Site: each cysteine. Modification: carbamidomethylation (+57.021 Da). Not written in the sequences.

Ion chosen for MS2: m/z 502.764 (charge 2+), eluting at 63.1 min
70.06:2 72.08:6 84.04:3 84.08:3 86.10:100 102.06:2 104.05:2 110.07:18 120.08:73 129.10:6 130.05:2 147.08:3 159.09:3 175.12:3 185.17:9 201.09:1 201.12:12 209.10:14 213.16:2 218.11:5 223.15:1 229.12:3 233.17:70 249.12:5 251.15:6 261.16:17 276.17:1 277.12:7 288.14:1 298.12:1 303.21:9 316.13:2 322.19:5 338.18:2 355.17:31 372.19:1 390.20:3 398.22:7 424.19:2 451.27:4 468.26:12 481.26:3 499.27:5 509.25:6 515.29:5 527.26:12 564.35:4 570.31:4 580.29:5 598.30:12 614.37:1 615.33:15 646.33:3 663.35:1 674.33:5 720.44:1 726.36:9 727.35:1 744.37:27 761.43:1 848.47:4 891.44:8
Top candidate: LFEFLHAQ (very high)
Modified residues: none | Elemental formula: C49H69N11O12 | Calculated mass: 1003.5127 Da | Bonds covered: 7 of 7 | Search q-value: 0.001 | Organism: Sordaria macrospora | Cleavage: one end was not made by the enzyme | Residues the ladder does not order: none
What each peak is:
| m/z | ion |
|---|---|
| 84.04 | Imm-E-H2O |
| 86.10 | Imm-L/I |
| 102.06 | Imm-E |
| 110.07 | Imm-H |
| 120.08 | Imm-F |
| 130.05 | y1-NH3 |
| 147.08 | y1 |
| 201.09 | y2-NH3 |
| 209.10 | int HA |
| 218.11 | y2 |
| 223.15 | int LH-CO |
| 233.17 | a2 |
| 249.12 | int FE-CO |
| 251.15 | int LH |
| 261.16 | b2 |
| 277.12 | int FE |
| 322.19 | int LHA |
| 355.17 | y3 |
| 372.19 | b3-H2O |
| 390.20 | b3 |
| 398.22 | int FLH |
| 424.19 | int FEF |
| 468.26 | y4 |
| 527.26 | int EFLH |
| 598.30 | y5-NH3 |
| 615.33 | y5 |
| 726.36 | y6-H2O |
| 727.35 | y6-NH3 |
| 744.37 | y6 |
| 891.44 | y7 |

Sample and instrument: organism=Sordaria macrospora. Recorded for this sample: strain: R19027 (wild type); genotype: wild type; genome: PRJNA391581; material: mycelium; time: 7 days; medium: BMM liquid medium; method: trypsin digestion, pH 8. enzyme=trypsin.